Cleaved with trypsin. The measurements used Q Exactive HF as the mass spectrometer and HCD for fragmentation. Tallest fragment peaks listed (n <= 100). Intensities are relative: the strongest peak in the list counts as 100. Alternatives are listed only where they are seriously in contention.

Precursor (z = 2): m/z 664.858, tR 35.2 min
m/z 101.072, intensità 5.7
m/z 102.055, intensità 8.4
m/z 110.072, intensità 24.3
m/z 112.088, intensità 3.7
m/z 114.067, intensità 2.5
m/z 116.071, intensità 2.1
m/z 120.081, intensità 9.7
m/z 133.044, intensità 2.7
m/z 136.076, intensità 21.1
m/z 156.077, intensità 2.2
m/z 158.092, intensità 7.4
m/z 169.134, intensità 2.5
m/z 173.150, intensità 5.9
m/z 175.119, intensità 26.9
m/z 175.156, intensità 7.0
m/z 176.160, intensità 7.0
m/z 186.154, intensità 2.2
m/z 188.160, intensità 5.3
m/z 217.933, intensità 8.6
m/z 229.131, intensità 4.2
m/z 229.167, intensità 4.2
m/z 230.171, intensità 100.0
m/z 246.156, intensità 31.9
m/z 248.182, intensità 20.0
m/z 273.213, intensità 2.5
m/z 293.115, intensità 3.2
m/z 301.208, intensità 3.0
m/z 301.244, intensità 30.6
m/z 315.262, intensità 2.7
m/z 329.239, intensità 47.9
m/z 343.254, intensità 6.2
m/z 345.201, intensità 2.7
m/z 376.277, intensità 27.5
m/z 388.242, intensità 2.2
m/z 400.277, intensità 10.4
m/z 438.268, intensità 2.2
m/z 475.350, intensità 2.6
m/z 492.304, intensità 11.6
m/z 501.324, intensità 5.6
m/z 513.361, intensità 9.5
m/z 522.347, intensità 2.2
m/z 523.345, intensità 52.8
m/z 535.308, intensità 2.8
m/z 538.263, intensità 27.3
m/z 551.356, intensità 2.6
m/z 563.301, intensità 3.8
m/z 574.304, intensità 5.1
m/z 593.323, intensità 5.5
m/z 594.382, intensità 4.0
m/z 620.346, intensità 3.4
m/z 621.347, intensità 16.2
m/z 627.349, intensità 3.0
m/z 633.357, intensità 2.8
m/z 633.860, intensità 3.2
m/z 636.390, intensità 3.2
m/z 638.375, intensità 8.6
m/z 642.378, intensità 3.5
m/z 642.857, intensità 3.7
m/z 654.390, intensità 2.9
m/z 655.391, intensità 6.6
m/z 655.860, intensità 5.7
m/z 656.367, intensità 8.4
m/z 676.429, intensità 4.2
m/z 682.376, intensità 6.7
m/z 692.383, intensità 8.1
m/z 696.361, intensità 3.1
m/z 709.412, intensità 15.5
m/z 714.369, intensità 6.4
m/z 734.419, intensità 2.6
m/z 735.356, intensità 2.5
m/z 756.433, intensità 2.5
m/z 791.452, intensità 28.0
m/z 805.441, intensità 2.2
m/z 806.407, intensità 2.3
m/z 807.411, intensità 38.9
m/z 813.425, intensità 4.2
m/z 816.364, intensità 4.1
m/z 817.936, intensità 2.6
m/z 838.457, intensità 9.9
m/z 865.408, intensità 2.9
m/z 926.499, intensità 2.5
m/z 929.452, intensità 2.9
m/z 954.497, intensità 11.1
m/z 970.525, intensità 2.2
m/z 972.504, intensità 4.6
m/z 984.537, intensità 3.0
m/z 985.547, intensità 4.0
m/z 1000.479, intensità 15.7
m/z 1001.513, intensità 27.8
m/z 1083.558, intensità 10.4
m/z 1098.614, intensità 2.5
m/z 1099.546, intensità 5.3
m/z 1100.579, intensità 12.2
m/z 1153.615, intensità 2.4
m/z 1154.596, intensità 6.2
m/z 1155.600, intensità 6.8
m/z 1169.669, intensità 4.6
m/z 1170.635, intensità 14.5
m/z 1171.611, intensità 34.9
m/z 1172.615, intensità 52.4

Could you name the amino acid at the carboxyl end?
Arginine, i.e. R.

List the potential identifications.
(+229.16)-VALYDYEAR (prob. 99%)

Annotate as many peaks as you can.
230.171 [tag ion] | 329.239 [b1] | 246.156 [y2] | 301.244 [a1] | 791.452 [b5] | 538.263 [y4] | 175.119 [y1] | 136.076 [imm. Y] | 1000.479 [y8] | 1083.558 [b7] | 400.277 [b2] | 513.361 [b3] | 102.055 [imm. E] | 158.092 [y1-17] | 1155.600 [b8 13C] | 1154.596 [b8] | 676.429 [b4] | 229.131 [y2-17] | 112.088 [imm. R-17]

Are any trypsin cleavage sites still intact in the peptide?
No.